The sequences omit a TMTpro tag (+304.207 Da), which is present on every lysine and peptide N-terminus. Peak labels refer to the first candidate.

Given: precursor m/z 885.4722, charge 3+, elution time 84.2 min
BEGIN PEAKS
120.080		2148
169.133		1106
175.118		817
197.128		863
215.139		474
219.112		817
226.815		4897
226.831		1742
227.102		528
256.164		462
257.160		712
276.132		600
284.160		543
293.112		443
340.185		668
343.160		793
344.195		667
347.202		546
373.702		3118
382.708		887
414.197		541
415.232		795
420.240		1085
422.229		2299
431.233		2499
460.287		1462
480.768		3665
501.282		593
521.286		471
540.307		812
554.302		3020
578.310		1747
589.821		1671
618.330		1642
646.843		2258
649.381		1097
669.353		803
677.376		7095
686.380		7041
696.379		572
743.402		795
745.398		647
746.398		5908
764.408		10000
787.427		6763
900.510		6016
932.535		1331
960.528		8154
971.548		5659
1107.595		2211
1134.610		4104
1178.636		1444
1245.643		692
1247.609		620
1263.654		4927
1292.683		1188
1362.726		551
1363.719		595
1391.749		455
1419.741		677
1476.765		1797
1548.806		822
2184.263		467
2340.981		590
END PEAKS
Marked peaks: b5 764.408; b7 960.528; b4 677.376; y6 686.380; y7 787.427; y8 900.510; b5-H2O 746.398; y9 971.548; y11 1263.654; y10 1134.610; b8 1107.595; imm. F 120.080; y14 1476.765; b3 578.310; y4 460.287; b9 1178.636; a7 932.535; b11 1292.683; internal-PV-CO 169.133; a4 649.381; b1 420.240; internal-PV 197.128; y1 175.118; internal-FA 219.112; y6-NH3 669.353; internal-PVFA 415.232; internal-GGVE 343.160; y11-H2O 1245.643; y13 1419.741; internal-PEI 340.185; internal-PVF 344.195; internal-FAG 276.132; y12 13C 1363.719; y12 1362.726; y3 347.202; internal-VSP 284.160; internal-PE 227.102; internal-IT 215.139; b2 521.286; b12 1391.749; internal-EY 293.112
Candidates:
  DTGVSPVFAGGVEYAITPEIATR (confident, 99%)
Elemental formula: C113[13C]7H189N27[15N]2O38; Calculated monoisotopic mass: 2653.3924 Da; Precursor mass error: +0.9 ppm; Intensity explained: 73%; Backbone bonds with an ion: 19 of 22; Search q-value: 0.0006; Neutral mass: 2653.395 Da; Peptide ends: one end was not made by the enzyme

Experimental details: Peptides were produced with trypsin as the protease. The experiment used Orbitrap Fusion Lumos as its mass spectrometer.